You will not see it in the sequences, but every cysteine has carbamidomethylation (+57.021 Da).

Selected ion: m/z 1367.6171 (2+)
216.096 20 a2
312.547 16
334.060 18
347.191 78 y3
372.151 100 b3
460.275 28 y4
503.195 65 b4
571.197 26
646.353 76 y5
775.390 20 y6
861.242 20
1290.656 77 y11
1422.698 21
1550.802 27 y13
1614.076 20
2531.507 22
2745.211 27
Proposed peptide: NEQMMEEYEFLSSDLLEWIAEK
Confidence: 0.90
Elemental formula: C121H180N26O42S2
Precursor mass error: +0.2 ppm
Bond coverage: 8 of 21
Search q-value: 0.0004
Protein: Alpha-actinin (TRIADDRAFT_37811, B3S0V2)
Protein positions: 268-289
Precursor neutral mass: 2733.220 Da
Order not shown by the fragments: N1-Q3, M5-E9, F10-L11, S12-L16, A20-K22

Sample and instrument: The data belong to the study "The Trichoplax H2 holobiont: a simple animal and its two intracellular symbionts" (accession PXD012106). This sample is of Trichoplax sp. H2 origin. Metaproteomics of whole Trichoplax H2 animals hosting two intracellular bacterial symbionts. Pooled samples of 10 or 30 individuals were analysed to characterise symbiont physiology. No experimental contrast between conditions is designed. Sample details: material: whole animals. Enzymatic digestion was performed using trypsin. Instrument = Q Exactive; fragmentation = HCD.